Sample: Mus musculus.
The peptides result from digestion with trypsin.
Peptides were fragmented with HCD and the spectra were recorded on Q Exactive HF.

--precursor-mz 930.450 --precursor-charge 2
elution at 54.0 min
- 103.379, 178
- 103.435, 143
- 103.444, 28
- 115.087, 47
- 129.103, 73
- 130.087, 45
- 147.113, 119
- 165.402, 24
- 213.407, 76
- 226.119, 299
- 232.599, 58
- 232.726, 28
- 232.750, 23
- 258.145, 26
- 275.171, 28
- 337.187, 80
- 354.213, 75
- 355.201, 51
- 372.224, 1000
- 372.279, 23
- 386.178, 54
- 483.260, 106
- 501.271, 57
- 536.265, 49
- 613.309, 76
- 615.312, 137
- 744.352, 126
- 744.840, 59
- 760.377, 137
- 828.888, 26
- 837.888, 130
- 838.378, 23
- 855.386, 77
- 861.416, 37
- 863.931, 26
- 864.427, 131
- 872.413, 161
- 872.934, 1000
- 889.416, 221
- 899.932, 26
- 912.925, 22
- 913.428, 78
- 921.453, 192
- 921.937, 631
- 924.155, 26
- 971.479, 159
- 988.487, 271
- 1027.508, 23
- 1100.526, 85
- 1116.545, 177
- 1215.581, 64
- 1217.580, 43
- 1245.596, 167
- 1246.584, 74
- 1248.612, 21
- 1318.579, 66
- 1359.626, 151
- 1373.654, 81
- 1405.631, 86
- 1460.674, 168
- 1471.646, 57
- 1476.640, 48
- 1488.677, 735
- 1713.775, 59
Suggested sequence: DNRNLFEVQENEPQK
Match confidence: near certain
PTMs: none; Calculated monoisotopic mass: 1858.8810 Da; Explained intensity: 81%; Cleavages seen: 12 of 14; Source protein: Voltage-dependent calcium channel subunit alpha-2/delta-2 (Cacna2d2, Q6PHS9); Location: 103-117; Organism: Mus musculus; Neutral mass: 1858.885 Da; Order taken from the database: N2-R3, N4-L5
Ion assignments:
y1-H2O: 129.10
y1-NH3: 130.09
y1: 147.11
int. PQ: 226.12
y2-NH3: 258.15
y2: 275.17
y3-H2O: 354.21
y3-NH3: 355.20
y3: 372.22
b3: 386.18
y4-H2O: 483.26
y4: 501.27
b5: 613.31
y5: 615.31
y6: 744.35
b12 2+: 744.84
b6: 760.38
y7-NH3: 855.39
y14-H2O 2+: 863.93
y14-NH3 2+: 864.43
y7: 872.41
y14 2+: 872.93
b7: 889.42
precursor-H2O 2+: 921.45
precursor-NH3 2+: 921.94
y8: 971.48
b8: 988.49
y9: 1100.53
b9: 1116.55
b10: 1245.60
b11: 1359.63
a12: 1460.67
b12-NH3: 1471.65
b12: 1488.68
b14: 1713.78